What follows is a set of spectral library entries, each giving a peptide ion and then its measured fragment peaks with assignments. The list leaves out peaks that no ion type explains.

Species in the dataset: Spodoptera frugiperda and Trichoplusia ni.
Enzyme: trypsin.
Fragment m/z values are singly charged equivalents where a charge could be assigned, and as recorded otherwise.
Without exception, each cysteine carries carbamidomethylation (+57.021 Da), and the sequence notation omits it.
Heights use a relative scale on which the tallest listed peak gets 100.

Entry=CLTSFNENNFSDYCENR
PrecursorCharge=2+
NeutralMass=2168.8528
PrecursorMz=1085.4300
idx;M/Z;rel_int;assignment
1;112.087;1;imm R-17
2;120.081;18;imm F
3;133.043;23;a1
4;136.076;3;imm Y
5;158.092;3;y1-17
6;171.077;6;internal-TS-18
7;175.119;19;y1
8;189.087;4;internal-TS
9;207.113;6;internal-SF-28
10;215.138;5;internal-LT
11;216.098;2;internal-NE-28
12;217.098;1;internal-SF-18
13;226.082;4;internal-NE-18
14;235.108;3;internal-SF
15;244.093;8;internal-NE
16;246.127;100;a2
17;262.118;6;internal-FN
18;272.137;7;y2-17
19;274.122;51;b2
20;289.162;28;y2
21;290.081;2;internal-CE
22;349.152;2;internal-SFN
23;357.159;15;b3-18
24;358.137;6;internal-NEN
25;375.169;42;b3
26;391.161;3;internal-FNE
27;418.205;12;y3
28;444.190;14;b4-18
29;450.195;2;internal-TSFN
30;462.200;2;b4
31;561.209;5;y4-17
32;578.235;30;y4
33;591.260;3;b5-18
34;706.281;2;b6-17
35;724.278;3;y11(2+)
36;741.298;73;y5
37;856.324;20;y6
38;926.336;3;y7-17
39;943.356;49;y7
40;1090.426;30;y8
41;1187.442;8;y9-17
42;1204.469;22;y9
43;1301.474;11;y10-17
44;1318.515;37;y10
45;1447.555;18;y11
46;1544.574;11;y12-17
47;1561.595;37;y12
48;1708.655;15;y13
49;1795.697;18;y14
50;1879.727;2;y15-17
Match confidence: 0.99